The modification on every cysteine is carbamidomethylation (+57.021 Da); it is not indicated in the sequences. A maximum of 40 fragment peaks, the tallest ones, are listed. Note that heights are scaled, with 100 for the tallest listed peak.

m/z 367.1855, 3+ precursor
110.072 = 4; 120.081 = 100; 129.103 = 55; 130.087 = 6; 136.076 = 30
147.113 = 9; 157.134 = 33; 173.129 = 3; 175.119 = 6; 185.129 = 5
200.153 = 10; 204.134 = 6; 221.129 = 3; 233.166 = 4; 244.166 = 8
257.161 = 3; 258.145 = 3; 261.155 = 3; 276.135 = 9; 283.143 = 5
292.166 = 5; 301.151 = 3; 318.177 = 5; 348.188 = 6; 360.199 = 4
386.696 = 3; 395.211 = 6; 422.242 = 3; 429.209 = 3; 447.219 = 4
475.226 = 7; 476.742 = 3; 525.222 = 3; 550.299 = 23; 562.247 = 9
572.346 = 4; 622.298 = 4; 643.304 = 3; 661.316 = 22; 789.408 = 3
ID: FYKVDENGK (confident)
PTMs: none
Chemical formula: C50H74N12O16
Explained intensity: 65%
Cleavages seen: 8 of 8
Observed mass: 1098.535 Da
Order taken from the database: none
What each peak is: 120.081 F immonium, 129.103 y1-H2O+, 130.087 y1-NH3+, 136.076 Y immonium, 147.113 y1+, 204.134 y2+, 283.143 a2+, 292.166 YK internal, 301.151 y3-NH3+, 318.177 y3+, 386.696 y7-NH3++, 395.211 y7++, 429.209 y4-H2O+, 447.219 y4+, 476.742 y8++, 562.247 y5+, 643.304 y6-H2O+, 661.316 y6+, 789.408 y7+

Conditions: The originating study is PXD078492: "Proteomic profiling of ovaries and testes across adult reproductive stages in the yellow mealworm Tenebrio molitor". The sample was sourced from Tenebrio molitor. Experimental condition: material: ovary; time: 1 days post-eclosion. The protein sample was treated with trypsin for digestion. The spectra come from Q Exactive HF, and fragmentation was by HCD.